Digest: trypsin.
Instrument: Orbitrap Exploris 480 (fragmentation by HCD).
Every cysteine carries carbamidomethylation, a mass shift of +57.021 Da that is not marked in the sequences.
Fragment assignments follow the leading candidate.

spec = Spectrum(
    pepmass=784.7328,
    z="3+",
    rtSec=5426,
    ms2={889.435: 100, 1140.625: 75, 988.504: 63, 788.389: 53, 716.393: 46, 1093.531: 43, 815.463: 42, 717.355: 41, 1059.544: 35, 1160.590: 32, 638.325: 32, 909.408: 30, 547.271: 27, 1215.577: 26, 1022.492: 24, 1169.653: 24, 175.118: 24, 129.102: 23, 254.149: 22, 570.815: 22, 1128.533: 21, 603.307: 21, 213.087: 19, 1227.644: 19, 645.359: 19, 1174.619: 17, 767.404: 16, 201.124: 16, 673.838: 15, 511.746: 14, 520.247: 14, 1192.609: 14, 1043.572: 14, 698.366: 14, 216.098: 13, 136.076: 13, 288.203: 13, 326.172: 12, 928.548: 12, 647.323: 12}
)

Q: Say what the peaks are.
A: 175.118: y1; 288.203: y2; 603.307: y5; 717.355: y6; 788.389: y7; 889.435: y8; 988.504: y9; 1059.544: y10; 1160.590: y11; 909.408: b8; 1022.492: b9; 511.746: b9++; 1093.531: b10; 547.271: b10++; 1192.609: b11; 647.323: b12++; 638.325: b12-H2O++; 673.838: b13-H2O++; 201.124: int(VT); 136.076: imm. Y

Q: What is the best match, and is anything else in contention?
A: YGTMKDNVLAVTAVTANGEEIR (confident)

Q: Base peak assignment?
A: The signal at m/z 889.435 is annotated y8: the last 8 residues (TANGEEIR), charge 1+.

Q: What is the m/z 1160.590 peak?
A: The ion y11 gives the peak at m/z 1160.590; it corresponds to the last 11 residues (TAVTANGEEIR), charge 1+.

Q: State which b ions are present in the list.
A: b8, b9, b10, b11 and b12.

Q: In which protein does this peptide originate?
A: D-lactate dehydrogenase (cytochrome) (RL3261, Q1ME77, Rhizobium johnstonii), residues 167 to 188 (not unique: other genes encoding it, 15).